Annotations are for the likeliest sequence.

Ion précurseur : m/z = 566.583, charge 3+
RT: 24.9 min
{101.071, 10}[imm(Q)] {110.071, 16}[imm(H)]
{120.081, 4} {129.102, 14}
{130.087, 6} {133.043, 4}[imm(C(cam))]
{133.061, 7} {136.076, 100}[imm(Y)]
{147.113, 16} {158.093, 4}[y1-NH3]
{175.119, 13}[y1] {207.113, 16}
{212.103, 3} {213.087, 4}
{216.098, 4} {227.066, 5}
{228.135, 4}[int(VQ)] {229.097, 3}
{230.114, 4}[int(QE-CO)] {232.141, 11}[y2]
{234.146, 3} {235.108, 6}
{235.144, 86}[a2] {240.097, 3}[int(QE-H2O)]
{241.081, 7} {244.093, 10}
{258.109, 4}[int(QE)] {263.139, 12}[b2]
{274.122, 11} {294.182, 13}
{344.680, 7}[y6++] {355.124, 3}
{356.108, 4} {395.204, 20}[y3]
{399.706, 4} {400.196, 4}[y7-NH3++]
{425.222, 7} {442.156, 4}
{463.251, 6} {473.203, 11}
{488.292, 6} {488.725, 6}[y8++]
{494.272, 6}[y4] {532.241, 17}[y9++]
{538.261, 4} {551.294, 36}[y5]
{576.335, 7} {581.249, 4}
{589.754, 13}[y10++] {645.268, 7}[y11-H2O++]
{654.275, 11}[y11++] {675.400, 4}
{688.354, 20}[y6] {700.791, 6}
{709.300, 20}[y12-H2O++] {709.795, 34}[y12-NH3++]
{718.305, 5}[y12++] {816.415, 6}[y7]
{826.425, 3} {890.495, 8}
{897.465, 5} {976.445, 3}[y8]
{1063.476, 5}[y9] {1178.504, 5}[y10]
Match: YVQEDSC[Carbamidomethyl]QHGVYGR
Confidence in the match: 0.99
Other contenders: -
Monoisotopic mass: 1696.7264 Da; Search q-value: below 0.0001; Protein's organism: Homo sapiens

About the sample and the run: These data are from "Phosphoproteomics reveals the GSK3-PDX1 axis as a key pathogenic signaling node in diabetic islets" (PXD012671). Organisms in this study: Homo sapiens and Mus musculus. Sample details: material: pancreatic islets. Digestion of the proteins employed trypsin. Acquisition details: instrument Q Exactive, fragmentation HCD.